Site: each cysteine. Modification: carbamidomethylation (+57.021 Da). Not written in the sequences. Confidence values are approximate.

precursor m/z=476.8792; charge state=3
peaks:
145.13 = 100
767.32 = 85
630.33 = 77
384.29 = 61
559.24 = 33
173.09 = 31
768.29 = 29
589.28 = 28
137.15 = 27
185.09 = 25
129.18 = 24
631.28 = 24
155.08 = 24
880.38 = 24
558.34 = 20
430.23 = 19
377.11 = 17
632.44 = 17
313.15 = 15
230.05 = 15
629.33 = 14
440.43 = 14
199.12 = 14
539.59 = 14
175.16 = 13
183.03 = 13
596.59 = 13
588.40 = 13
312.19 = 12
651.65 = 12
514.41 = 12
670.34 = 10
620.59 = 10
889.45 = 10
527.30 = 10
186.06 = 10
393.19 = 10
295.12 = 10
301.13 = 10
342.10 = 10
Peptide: TANDM[Oxidation]IHAENMR[Label:13C(6)15N(4)]
Chance of being right: 0.99
Runners-up: -
Modifications: oxidation on M5 and a heavy SILAC label on R12
Formula: C49[13C]6H91N15[15N]4O21S2
Monoisotopic mass: 1427.6161 Da
Share of listed intensity explained: 58%
Bonds covered: 8 of 11
Protein's organism: Homo sapiens
Measured neutral mass: 1427.616 Da
Annotated peaks:
145.13 → a2
155.08 → b2-18
173.09 → b2
185.09 → y1
384.29 → y6^2+
430.23 → y3
514.41 → y8^2+
559.24 → y4
630.33 → y5
631.28 → y5 isotope
767.32 → y6
768.29 → y6 isotope
880.38 → y7

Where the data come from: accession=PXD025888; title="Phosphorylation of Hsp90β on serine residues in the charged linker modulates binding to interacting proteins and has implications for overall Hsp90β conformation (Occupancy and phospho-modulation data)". Organism(s): Homo sapiens. Instrument = Orbitrap Fusion. Expect fragment mass errors of up to 0.5 m/z.